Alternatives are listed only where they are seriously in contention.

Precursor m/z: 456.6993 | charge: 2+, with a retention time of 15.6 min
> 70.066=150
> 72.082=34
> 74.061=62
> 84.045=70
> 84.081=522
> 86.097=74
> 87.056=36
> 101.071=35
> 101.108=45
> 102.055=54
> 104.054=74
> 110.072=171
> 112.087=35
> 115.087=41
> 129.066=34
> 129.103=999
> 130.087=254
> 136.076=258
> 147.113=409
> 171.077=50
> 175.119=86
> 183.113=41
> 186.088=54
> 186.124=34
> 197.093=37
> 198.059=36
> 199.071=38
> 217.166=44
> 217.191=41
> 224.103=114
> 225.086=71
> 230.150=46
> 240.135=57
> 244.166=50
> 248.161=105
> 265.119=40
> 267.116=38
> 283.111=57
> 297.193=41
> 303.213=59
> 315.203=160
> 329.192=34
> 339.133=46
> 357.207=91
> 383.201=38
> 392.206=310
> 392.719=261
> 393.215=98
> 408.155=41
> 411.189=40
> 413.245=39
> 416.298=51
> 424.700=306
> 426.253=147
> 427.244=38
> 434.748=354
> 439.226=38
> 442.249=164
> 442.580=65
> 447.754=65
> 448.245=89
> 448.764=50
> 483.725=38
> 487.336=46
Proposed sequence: M(+15.99)DRDMTK (0.50); else MDRDM(+15.99)TK (0.35)
The doubt is over which residue is modified.
Protein's organism: Mus musculus
Peak identities, taking the likeliest candidate: 147.11 y1, 248.16 y2, 129.10 y1-H2O, 130.09 y1-NH3, 230.15 y2-H2O, 199.07 b2-CH4SO, 424.70 p-CH4SO^2, 74.06 imm T, 84.08 imm K-NH3, 101.11 imm K, 104.05 imm M, 112.09 imm R-NH3

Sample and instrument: Species sampled: Mus musculus. Recorded for this sample: strain: NRAS-mutated mouse melanoma cells; material: cultured melanoma cells; medium: HAM F-12 with 10% fetal bovine serum; extract: anti-ARAF immunoprecipitation, on-bead tryptic digest. Proteolysis was carried out with trypsin. MS instrument: Q Exactive HF-X | fragmentation: HCD.